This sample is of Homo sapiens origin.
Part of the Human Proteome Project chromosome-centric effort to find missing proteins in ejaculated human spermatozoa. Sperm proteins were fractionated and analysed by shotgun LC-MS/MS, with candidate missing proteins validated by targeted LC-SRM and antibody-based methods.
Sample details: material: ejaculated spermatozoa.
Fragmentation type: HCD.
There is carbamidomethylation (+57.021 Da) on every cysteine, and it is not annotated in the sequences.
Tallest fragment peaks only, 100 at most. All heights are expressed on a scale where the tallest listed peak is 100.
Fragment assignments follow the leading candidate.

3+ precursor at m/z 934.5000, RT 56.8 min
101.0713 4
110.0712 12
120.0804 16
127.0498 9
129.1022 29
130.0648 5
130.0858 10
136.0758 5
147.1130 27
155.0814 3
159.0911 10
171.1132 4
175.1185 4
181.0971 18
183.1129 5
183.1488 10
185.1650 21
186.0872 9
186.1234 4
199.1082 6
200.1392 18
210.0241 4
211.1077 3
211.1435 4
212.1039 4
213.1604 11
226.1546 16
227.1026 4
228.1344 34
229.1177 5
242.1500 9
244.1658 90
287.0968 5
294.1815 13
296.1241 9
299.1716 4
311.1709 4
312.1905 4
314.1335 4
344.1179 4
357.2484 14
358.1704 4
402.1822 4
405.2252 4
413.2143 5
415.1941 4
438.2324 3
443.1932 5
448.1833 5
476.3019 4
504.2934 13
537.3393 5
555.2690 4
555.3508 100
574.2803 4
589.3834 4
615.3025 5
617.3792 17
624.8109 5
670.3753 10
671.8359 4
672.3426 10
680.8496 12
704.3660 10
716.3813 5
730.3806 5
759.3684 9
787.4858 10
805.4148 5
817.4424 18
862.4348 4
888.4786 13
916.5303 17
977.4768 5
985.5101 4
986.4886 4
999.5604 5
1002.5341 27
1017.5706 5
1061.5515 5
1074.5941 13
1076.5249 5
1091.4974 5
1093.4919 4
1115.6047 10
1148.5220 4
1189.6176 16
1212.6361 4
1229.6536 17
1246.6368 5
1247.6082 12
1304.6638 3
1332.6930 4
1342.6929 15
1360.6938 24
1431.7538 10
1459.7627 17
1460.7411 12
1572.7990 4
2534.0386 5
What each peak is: 147.1130 -> y1 | 244.1658 -> y2 | 357.2484 -> y3 | 555.3508 -> y5 | 670.3753 -> y6 | 817.4424 -> y7 | 888.4786 -> y8 | 1002.5341 -> y9 | 1115.6047 -> y10 | 1229.6536 -> y11 | 213.1604 -> b2 | 504.2934 -> b5 | 617.3792 -> b6 | 787.4858 -> b8 | 916.5303 -> b9 | 1017.5706 -> b10 | 1074.5941 -> b11 | 1189.6176 -> b12 | 1246.6368 -> b13 | 1360.6938 -> b15 | 680.8496 -> b15 2+ | 1459.7627 -> b16 | 730.3806 -> b16 2+ | 129.1022 -> y1-H2O | 130.0858 -> y1-NH3 | 226.1546 -> y2-H2O | 537.3393 -> y5-H2O | 985.5101 -> y9-NH3 | 1212.6361 -> y11-NH3 | 999.5604 -> b10-H2O | 615.3025 -> b13-NH3 2+ | 1342.6929 -> b15-H2O | 671.8359 -> b15-H2O 2+ | 672.3426 -> b15-NH3 2+ | 185.1650 -> a2 | 476.3019 -> a5 | 589.3834 -> a6 | 1332.6930 -> a15 | 1431.7538 -> a16 | 155.0814 -> int GP | 171.1132 -> int LG | 181.0971 -> int PT-H2O | 183.1488 -> int LP-CO | 186.0872 -> int NA | 199.1082 -> int PT | 200.1392 -> int IN-CO | 211.1435 -> int LP | 228.1344 -> int IN | 287.0968 -> int GN[Deamidated]GG | 294.1815 -> int PTL-H2O | 296.1241 -> int DPT-H2O | 299.1716 -> int LNA | 312.1905 -> int PTL | 314.1335 -> int DPT | 405.2252 -> int GPHL | 413.2143 -> int NLNA | 448.1833 -> int NAFD | 110.0712 -> imm H | 120.0804 -> imm F
Likeliest peptide: LVGPHLGLETGN[Deamidated]GGGVINLNAFDPTLPK (prob. 99%)
Chemical formula: C126H201N33O39
Bond coverage: 21 of 27
Order taken from the database: L1-V2, G3-H5, G7-L8, P24-T25